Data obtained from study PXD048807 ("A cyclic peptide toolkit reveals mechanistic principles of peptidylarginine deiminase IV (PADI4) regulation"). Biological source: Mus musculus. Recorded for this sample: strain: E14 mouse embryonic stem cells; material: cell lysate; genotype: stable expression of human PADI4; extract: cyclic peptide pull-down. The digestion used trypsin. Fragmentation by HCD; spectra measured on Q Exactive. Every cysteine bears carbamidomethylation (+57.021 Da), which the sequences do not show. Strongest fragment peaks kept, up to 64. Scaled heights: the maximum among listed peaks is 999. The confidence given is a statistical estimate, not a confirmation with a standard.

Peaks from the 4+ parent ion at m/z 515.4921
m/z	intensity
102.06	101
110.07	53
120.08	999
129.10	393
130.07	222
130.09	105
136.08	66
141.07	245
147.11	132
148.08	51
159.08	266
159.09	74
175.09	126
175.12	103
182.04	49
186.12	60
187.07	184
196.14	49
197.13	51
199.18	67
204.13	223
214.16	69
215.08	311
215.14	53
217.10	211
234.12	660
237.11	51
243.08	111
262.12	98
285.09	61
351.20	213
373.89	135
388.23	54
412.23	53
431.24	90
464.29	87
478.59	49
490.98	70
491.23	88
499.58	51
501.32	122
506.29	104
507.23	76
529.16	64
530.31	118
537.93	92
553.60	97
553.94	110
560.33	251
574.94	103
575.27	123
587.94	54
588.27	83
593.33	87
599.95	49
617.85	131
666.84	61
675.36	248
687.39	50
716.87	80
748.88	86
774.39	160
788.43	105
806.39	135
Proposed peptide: NFGEDM(+15.99)DDERLKELFGK
Reliability: 99%
Modifications: oxidation on M6
Chemical formula: C88H135N23O32S
Theoretical neutral mass: 2057.9364 Da
Intensity explained: 59%
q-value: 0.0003
Species: Mus musculus
Precursor neutral mass: 2057.939 Da
Order not fixed by the main ion series: N1-F2, G3-E4, E9-K12
Marked peaks: 147.11 y1 +K | 204.13 y2 +G | 351.20 y3 +F | 464.29 y4 +L | 593.33 y5 +E | 560.33 y9++ | 373.89 y9+++ | 617.85 y10++ +D | 412.23 y10+++ | 675.36 y11++ +D | 748.88 y12++ +M(+15.99) | 499.58 y12+++ | 806.39 y13++ +D | 537.93 y13+++ | 599.95 y15+++ +GE | 262.12 b2 +NF | 129.10 y1-H2O | 130.09 y1-NH3 | 186.12 y2-H2O | 666.84 y11-NH3++ | 716.87 y12-CH4SO++ | 774.39 y13-CH4SO++ | 234.12 a2 | 159.08 internal GE-CO | 187.07 internal GE | 102.06 E immonium | 120.08 F immonium